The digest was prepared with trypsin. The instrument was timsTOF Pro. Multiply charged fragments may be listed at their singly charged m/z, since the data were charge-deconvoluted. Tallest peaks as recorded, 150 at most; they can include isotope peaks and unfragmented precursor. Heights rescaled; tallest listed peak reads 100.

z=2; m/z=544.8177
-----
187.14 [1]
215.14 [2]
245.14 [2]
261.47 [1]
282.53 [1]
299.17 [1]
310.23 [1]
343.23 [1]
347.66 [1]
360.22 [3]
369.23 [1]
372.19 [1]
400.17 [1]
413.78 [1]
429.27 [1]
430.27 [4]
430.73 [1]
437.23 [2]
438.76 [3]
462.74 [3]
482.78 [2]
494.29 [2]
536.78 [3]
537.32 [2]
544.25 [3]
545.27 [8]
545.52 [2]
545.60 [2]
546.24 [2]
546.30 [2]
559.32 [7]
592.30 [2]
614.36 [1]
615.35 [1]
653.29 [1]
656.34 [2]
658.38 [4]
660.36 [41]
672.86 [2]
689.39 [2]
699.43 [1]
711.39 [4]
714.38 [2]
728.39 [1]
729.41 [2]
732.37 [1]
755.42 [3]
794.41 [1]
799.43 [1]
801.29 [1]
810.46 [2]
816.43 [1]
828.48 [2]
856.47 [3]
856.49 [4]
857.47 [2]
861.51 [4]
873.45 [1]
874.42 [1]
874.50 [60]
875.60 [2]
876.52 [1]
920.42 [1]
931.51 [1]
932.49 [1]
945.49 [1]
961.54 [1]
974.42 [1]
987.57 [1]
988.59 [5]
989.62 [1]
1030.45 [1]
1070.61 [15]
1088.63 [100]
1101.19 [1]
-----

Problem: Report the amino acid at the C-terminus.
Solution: Lysine, K.

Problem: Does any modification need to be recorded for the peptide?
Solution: Modified: yes (hydroxyisobutyrylation on K3).

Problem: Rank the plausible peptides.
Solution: TLK[hydroxyisobutyryl]TQAVNK
Match probability: 90%
Alternatives: none

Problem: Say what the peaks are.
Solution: 187.14 is a2; 215.14 is b2; 299.17 is int(QAV); 360.22 is y3; 429.27 is b3; 494.29 is y8 2+; 559.32 is y5; 658.38 is b5; 660.36 is y6; 729.41 is b6; 810.46 is b7-H2O; 828.48 is b7; 856.49 is y7-H2O; 874.50 is y7; 987.57 is y8; 1088.63 is precursor